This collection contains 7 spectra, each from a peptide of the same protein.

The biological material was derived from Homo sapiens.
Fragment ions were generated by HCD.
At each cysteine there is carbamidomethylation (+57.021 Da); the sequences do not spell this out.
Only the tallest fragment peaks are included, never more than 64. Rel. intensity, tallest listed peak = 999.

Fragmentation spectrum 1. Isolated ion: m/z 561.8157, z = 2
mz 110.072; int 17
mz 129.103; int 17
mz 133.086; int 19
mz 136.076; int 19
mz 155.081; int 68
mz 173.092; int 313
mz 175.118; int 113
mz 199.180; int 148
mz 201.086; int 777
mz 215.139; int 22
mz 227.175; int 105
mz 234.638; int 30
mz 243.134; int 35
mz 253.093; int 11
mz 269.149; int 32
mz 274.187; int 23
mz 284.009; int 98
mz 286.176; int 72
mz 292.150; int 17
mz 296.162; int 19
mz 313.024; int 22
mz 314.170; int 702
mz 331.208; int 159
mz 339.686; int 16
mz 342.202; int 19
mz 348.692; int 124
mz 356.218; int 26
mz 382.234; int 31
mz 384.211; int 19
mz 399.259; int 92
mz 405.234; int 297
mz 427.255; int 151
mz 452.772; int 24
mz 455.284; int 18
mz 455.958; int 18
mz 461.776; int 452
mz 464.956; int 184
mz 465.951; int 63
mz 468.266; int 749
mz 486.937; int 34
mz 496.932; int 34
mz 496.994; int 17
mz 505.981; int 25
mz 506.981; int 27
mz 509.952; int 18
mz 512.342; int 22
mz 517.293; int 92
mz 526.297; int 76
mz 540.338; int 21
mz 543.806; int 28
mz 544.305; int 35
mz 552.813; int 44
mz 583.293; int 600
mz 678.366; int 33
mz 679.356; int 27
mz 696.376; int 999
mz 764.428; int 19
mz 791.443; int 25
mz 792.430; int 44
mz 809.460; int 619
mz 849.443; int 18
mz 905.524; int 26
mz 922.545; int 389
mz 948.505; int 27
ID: AELLLDHGVR (high, 99%)
Peaks accounted for:
m/z 175.12: y1
m/z 274.19: y2
m/z 331.21: y3
m/z 468.27: y4
m/z 583.29: y5
m/z 292.15: y5^2
m/z 696.38: y6
m/z 348.69: y6^2
m/z 809.46: y7
m/z 405.23: y7^2
m/z 922.55: y8
m/z 461.78: y8^2
m/z 526.30: y9^2
m/z 201.09: b2
m/z 314.17: b3
m/z 427.26: b4
m/z 540.34: b5
m/z 792.43: b7
m/z 849.44: b8
m/z 948.51: b9
m/z 678.37: y6-H2O
m/z 679.36: y6-NH3
m/z 339.69: y6-H2O^2
m/z 791.44: y7-H2O
m/z 905.52: y8-NH3
m/z 452.77: y8-H2O^2
m/z 517.29: y9-H2O^2
m/z 296.16: b3-H2O
m/z 173.09: a2
m/z 286.18: a3
m/z 399.26: a4
m/z 512.34: a5
m/z 764.43: a7
m/z 552.81: precursor-H2O^2
m/z 199.18: LL-CO internal
m/z 215.14: EL-CO internal
m/z 227.18: LL internal
m/z 243.13: EL internal
m/z 253.09: DH internal
m/z 342.20: LLD internal
m/z 356.22: ELL internal
m/z 455.28: LLLD internal
m/z 110.07: immonium H

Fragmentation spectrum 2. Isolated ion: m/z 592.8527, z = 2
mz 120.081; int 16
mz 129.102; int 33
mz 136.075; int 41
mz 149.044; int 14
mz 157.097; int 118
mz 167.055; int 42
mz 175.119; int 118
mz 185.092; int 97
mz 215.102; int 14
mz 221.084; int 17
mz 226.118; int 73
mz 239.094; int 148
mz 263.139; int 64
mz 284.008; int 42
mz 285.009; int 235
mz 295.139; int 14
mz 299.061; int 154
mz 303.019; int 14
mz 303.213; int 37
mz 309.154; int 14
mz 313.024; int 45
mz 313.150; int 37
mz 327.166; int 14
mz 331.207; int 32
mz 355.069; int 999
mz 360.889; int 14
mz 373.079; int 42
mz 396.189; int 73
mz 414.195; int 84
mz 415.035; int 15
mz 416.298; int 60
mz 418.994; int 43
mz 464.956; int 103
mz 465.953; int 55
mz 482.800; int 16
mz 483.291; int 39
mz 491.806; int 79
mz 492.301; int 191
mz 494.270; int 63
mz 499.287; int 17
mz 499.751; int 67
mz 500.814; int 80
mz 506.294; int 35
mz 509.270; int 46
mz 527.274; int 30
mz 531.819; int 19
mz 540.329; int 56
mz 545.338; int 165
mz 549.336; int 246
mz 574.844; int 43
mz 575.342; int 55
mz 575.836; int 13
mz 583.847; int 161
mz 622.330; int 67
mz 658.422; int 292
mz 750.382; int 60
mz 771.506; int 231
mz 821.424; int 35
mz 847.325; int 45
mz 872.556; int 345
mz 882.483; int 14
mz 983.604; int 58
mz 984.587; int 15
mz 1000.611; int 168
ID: SPQTLLELKR (high, 99%)
Peaks accounted for:
m/z 175.12: y1
m/z 303.21: y2
m/z 416.30: y3
m/z 545.34: y4
m/z 658.42: y5
m/z 771.51: y6
m/z 872.56: y7
m/z 1000.61: y8
m/z 500.81: y8^2
m/z 549.34: y9^2
m/z 185.09: b2
m/z 313.15: b3
m/z 414.20: b4
m/z 527.27: b5
m/z 882.48: b8
m/z 491.81: y8-H2O^2
m/z 492.30: y8-NH3^2
m/z 540.33: y9-H2O^2
m/z 295.14: b3-H2O
m/z 396.19: b4-H2O
m/z 509.27: b5-H2O
m/z 157.10: a2
m/z 499.29: a5
m/z 583.85: precursor-H2O^2
m/z 226.12: PQ internal
m/z 309.15: PQT-H2O internal
m/z 327.17: PQT internal

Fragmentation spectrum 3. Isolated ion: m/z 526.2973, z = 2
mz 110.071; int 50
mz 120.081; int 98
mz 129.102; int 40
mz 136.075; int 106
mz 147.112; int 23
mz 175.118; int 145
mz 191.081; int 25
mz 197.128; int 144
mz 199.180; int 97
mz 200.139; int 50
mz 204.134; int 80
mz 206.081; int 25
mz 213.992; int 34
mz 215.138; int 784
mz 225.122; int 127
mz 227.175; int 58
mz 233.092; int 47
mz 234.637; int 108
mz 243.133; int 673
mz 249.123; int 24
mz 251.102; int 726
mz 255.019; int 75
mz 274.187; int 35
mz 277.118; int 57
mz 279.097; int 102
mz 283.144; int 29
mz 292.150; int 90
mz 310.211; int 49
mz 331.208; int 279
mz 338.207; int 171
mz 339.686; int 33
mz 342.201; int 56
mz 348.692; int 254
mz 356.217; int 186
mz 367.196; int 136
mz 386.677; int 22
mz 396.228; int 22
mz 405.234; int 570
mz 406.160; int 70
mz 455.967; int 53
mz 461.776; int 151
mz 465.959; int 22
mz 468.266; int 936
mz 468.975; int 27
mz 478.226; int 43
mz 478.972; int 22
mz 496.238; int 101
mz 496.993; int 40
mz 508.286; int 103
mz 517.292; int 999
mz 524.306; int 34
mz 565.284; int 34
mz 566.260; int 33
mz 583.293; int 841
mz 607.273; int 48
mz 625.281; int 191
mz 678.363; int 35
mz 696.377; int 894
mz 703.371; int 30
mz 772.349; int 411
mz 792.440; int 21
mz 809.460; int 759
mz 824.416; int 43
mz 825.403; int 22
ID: ELLLDHGVR (high, 99%)
Peaks accounted for:
m/z 175.12: y1
m/z 274.19: y2
m/z 331.21: y3
m/z 468.27: y4
m/z 234.64: y4^2
m/z 583.29: y5
m/z 292.15: y5^2
m/z 696.38: y6
m/z 348.69: y6^2
m/z 809.46: y7
m/z 405.23: y7^2
m/z 461.78: y8^2
m/z 243.13: b2
m/z 356.22: b3
m/z 565.28: y5-H2O
m/z 283.14: y5-H2O^2
m/z 678.36: y6-H2O
m/z 339.69: y6-H2O^2
m/z 792.44: y7-NH3
m/z 396.23: y7-H2O^2
m/z 225.12: b2-H2O
m/z 338.21: b3-H2O
m/z 703.37: b6-H2O
m/z 215.14: a2
m/z 517.29: precursor-H2O^2
m/z 199.18: LL-CO internal
m/z 227.18: LL internal
m/z 342.20: LLD internal
m/z 110.07: immonium H

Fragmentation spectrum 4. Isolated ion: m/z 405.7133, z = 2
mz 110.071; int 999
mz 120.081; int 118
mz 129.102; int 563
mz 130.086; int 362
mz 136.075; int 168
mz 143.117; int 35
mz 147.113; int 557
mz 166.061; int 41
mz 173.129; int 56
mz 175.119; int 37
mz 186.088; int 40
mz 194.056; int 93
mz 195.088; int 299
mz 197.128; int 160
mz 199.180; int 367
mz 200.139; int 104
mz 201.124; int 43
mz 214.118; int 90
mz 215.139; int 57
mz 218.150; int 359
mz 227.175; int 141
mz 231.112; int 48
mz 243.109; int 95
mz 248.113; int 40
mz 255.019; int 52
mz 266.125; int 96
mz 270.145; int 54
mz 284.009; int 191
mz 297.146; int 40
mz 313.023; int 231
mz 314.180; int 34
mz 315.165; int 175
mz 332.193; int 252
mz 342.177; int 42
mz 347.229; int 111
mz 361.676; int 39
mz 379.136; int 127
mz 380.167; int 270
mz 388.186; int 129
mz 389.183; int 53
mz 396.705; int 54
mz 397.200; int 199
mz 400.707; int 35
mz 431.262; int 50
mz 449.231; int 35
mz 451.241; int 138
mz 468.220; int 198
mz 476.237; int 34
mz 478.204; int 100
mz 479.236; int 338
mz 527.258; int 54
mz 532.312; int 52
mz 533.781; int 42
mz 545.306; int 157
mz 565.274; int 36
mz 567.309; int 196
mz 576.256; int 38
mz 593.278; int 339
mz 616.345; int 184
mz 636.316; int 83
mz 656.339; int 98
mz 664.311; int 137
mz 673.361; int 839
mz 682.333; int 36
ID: HGANVNAK (high, 99%)
Peaks accounted for:
m/z 147.11: y1
m/z 218.15: y2
m/z 332.19: y3
m/z 431.26: y4
m/z 545.31: y5
m/z 616.35: y6
m/z 673.36: y7
m/z 195.09: b2
m/z 266.13: b3
m/z 380.17: b4
m/z 479.24: b5
m/z 593.28: b6
m/z 297.15: b6^2
m/z 664.31: b7
m/z 129.10: y1-H2O
m/z 130.09: y1-NH3
m/z 200.14: y2-H2O
m/z 201.12: y2-NH3
m/z 314.18: y3-H2O
m/z 315.17: y3-NH3
m/z 656.34: y7-NH3
m/z 248.11: b3-H2O
m/z 576.26: b6-NH3
m/z 451.24: a5
m/z 396.71: precursor-H2O^2
m/z 397.20: precursor-NH3^2
m/z 186.09: AN internal
m/z 214.12: NV internal
m/z 243.11: GAN internal
m/z 342.18: GANV internal
m/z 110.07: immonium H

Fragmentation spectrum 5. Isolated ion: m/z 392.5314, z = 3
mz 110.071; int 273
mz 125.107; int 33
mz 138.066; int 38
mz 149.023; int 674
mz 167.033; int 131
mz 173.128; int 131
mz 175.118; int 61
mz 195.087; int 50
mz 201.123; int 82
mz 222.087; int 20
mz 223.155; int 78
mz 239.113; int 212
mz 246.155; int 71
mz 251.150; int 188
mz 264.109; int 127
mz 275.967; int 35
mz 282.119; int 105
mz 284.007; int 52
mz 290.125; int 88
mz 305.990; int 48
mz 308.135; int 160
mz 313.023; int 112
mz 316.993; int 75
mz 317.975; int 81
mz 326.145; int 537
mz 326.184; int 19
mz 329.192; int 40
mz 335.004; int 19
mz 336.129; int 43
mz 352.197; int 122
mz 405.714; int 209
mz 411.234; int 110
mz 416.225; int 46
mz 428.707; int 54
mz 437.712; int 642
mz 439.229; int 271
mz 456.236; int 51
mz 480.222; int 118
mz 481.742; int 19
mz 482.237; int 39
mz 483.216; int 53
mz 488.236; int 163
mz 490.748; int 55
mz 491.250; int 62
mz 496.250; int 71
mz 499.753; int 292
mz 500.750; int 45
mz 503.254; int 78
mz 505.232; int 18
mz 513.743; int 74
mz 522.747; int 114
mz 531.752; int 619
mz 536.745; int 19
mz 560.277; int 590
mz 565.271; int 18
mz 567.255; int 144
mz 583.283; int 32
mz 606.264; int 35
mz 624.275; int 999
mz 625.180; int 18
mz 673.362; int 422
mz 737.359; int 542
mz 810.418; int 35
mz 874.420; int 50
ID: LSTHLGSSM[+15.9949]AR (high, 99%)
Peaks accounted for:
m/z 175.12: y1
m/z 246.16: y2
m/z 480.22: y4
m/z 567.26: y5
m/z 624.28: y6
m/z 737.36: y7
m/z 874.42: y8
m/z 437.71: y8^2
m/z 488.24: y9^2
m/z 531.75: y10^2
m/z 201.12: b2
m/z 439.23: b4
m/z 329.19: y3-CH4SO
m/z 416.23: y4-CH4SO
m/z 503.25: y5-CH4SO
m/z 560.28: y6-CH4SO
m/z 606.26: y6-H2O
m/z 673.36: y7-CH4SO
m/z 810.42: y8-CH4SO
m/z 405.71: y8-CH4SO^2
m/z 428.71: y8-H2O^2
m/z 456.24: y9-CH4SO^2
m/z 499.75: y10-CH4SO^2
m/z 522.75: y10-H2O^2
m/z 173.13: a2
m/z 411.23: a4
m/z 223.16: HL-CO internal
m/z 239.11: TH internal
m/z 251.15: HL internal
m/z 308.14: STH-H2O internal
m/z 326.15: STH internal
m/z 352.20: THL internal
m/z 110.07: immonium H

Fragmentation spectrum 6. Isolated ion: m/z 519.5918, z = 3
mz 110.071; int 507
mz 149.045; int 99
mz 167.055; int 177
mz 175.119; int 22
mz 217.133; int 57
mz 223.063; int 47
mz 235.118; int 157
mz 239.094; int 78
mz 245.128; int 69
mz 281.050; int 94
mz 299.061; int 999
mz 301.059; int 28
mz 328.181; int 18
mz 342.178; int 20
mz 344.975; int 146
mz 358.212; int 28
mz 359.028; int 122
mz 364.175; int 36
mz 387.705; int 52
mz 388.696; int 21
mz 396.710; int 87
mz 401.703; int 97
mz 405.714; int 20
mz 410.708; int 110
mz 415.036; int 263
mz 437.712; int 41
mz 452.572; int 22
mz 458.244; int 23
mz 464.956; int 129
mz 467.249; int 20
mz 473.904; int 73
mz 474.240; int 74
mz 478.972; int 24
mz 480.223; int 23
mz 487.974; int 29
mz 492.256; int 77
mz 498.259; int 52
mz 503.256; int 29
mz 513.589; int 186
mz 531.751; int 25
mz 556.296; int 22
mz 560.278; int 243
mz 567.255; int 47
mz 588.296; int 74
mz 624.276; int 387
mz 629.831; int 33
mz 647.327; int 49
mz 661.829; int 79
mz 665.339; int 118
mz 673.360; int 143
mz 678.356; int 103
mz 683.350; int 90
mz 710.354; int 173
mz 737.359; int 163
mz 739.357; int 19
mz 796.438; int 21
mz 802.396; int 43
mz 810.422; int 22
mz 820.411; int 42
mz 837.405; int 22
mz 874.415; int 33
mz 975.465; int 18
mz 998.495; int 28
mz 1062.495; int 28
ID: HPFLSTHLGSSM[+15.9949]AR (high, 99%)
Peaks accounted for:
m/z 175.12: y1
m/z 480.22: y4
m/z 567.26: y5
m/z 624.28: y6
m/z 737.36: y7
m/z 874.42: y8
m/z 437.71: y8^2
m/z 975.47: y9
m/z 1062.50: y10
m/z 531.75: y10^2
m/z 588.30: y11^2
m/z 661.83: y12^2
m/z 710.35: y13^2
m/z 473.90: y13^3
m/z 235.12: b2
m/z 683.35: b6
m/z 342.18: b6^2
m/z 820.41: b7
m/z 410.71: b7^2
m/z 467.25: b8^2
m/z 503.26: y5-CH4SO
m/z 560.28: y6-CH4SO
m/z 673.36: y7-CH4SO
m/z 810.42: y8-CH4SO
m/z 405.71: y8-CH4SO^2
m/z 998.50: y10-CH4SO
m/z 556.30: y11-CH4SO^2
m/z 629.83: y12-CH4SO^2
m/z 678.36: y13-CH4SO^2
m/z 364.18: b3-H2O
m/z 665.34: b6-H2O
m/z 802.40: b7-H2O
m/z 401.70: b7-H2O^2
m/z 458.24: b8-H2O^2
m/z 498.26: precursor-CH4SO^3
m/z 513.59: precursor-H2O^3
m/z 217.13: PF-CO internal
m/z 245.13: PF internal
m/z 358.21: PFL internal
m/z 110.07: immonium H
m/z 474.24: y13^3+i

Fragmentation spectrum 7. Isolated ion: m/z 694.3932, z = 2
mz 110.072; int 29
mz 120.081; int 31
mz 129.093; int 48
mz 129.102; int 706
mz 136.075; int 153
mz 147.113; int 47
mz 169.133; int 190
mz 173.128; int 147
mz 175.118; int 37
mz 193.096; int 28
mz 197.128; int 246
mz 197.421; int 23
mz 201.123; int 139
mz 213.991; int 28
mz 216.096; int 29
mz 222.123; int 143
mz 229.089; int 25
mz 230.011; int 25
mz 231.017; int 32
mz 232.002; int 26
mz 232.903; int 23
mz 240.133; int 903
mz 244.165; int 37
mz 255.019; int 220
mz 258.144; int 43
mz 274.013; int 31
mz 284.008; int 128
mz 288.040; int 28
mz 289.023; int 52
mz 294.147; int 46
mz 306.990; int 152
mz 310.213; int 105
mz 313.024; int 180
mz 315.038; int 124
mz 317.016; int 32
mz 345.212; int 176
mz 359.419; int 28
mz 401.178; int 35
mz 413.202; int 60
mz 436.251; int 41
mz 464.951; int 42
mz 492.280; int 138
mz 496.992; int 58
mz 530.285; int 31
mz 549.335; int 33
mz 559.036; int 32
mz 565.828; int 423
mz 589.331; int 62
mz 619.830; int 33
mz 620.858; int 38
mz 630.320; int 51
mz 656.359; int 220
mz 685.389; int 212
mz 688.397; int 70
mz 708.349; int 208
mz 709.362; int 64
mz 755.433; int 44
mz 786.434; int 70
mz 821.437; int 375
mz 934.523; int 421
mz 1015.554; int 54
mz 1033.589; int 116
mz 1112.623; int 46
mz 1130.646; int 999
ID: EKPVLLSEFPTK (high, 99%)
Peaks accounted for:
m/z 147.11: y1
m/z 345.21: y3
m/z 492.28: y4
m/z 708.35: y6
m/z 821.44: y7
m/z 934.52: y8
m/z 1033.59: y9
m/z 1130.65: y10
m/z 565.83: y10^2
m/z 258.14: b2
m/z 129.10: y1-H2O
m/z 1112.62: y10-H2O
m/z 240.13: b2-H2O
m/z 436.25: b4-H2O
m/z 549.34: b5-H2O
m/z 685.39: precursor-H2O^2
m/z 169.13: PV-CO internal
m/z 173.13: LS-CO internal
m/z 197.13: PV internal
m/z 201.12: LS internal
m/z 310.21: PVL internal
m/z 120.08: immonium F

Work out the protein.
Protein phosphatase 1 regulatory inhibitor subunit 16B (PPP1R16B, Q96T49).

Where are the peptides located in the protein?
HGANVNAK (123-130), AELLLDHGVR (245-254), ELLLDHGVR (246-254), EKPVLLSEFPTK (403-414), SPQTLLELKR (476-485), HPFLSTHLGSSMAR (495-508), LSTHLGSSMAR (498-508).

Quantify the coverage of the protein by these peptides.
Of 567 residues, they cover 54 (10%).